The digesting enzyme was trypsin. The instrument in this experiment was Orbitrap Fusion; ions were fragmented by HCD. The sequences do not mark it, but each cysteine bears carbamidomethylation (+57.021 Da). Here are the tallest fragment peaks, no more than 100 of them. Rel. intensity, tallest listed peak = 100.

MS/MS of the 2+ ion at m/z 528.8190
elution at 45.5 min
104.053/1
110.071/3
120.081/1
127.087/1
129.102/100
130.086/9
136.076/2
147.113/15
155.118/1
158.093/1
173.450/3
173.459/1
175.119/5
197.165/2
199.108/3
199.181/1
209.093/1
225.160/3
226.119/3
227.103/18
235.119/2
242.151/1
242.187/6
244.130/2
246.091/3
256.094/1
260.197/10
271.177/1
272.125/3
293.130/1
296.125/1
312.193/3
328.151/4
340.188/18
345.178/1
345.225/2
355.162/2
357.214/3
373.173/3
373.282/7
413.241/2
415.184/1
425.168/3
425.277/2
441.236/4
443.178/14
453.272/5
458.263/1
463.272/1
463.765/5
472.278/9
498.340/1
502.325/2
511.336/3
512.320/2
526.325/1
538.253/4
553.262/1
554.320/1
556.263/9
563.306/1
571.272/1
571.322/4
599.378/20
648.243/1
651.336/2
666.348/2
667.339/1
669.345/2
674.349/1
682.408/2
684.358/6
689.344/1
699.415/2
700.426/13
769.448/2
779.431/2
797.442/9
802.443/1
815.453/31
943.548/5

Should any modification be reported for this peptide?
No, nothing to report.

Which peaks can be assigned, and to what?
y1-H2O at 129.102 | y1-NH3 at 130.086 | y1 at 147.113 | internal TP at 199.108 | internal PE-H2O at 209.093 | b2-NH3 at 225.160 | internal PE at 227.103 | b2 at 242.187 | internal KD at 244.130 | y2 at 260.197 | internal TPE at 328.151 | b3-NH3 at 340.188 | internal KDT at 345.178 | b3 at 357.214 | y3 at 373.282 | b4-NH3 at 441.236 | internal DTPE at 443.178 | internal PEII at 453.272 | b4 at 458.263 | y8-H2O++ at 463.272 | y8-NH3++ at 463.765 | y8++ at 472.278 | y4 at 502.325 | y5 at 599.378 | b6-H2O at 666.348 | b6 at 684.358 | y6 at 700.426 | a7 at 769.448 | b7-H2O at 779.431 | b7 at 797.442 | y7 at 815.453 | y8 at 943.548

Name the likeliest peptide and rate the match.
LKDTPEIIK
How sure: confident

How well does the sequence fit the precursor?
With a calculated m/z of 528.8186, the error comes to +0.7 ppm.

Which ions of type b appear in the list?
b2, b3, b4, b6 and b7.

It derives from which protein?
Metal-dependent carboxypeptidase (taq, D5RE17), residues 462 to 470.

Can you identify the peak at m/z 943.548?
At m/z 943.548: y8, corresponding to the last 8 residues (KDTPEIIK), charge 1+.